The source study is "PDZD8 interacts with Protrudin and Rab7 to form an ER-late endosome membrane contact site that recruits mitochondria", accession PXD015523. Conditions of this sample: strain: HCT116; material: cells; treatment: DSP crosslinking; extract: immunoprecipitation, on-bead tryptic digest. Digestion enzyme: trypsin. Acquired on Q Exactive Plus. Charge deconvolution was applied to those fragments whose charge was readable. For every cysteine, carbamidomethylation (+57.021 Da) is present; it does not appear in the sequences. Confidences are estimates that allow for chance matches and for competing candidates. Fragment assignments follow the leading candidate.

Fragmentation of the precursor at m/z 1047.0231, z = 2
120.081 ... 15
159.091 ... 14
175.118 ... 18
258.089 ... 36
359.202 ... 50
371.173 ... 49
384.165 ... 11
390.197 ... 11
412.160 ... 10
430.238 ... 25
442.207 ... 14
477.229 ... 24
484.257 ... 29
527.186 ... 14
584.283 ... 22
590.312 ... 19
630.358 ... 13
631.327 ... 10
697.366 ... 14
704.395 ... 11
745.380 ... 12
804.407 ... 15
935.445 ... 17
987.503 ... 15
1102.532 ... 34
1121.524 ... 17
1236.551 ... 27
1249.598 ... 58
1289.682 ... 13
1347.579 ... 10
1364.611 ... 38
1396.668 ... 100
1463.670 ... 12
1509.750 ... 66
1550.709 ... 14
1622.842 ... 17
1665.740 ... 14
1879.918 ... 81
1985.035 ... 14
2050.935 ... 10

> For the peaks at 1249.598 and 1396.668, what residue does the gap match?
The observed gap, 147.070, agrees with the residue mass of phenylalanine (F), 147.068.

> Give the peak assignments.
{"175.118": "y1", "359.202": "y3", "430.238": "y4", "630.358": "y6", "745.380": "y7", "987.503": "y9", "1102.532": "y10", "1249.598": "y11", "1396.668": "y12", "1509.750": "y13", "1622.842": "y14", "1879.918": "y16", "584.283": "b6", "697.366": "b7", "1463.670": "b13", "1550.709": "b14", "258.089": "internal-PC", "371.173": "internal-PCI", "442.207": "internal-APCI", "484.257": "internal-PCII", "631.327": "internal-PCIIF", "120.081": "imm(F)"}

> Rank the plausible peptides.
AAAPCIIFFDELDSLAPSR - very high, 99%

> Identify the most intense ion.
The peak at m/z 1396.668 is y12: the last 12 residues (FFDELDSLAPSR), charge 1+.

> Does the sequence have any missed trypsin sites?
No missed sites.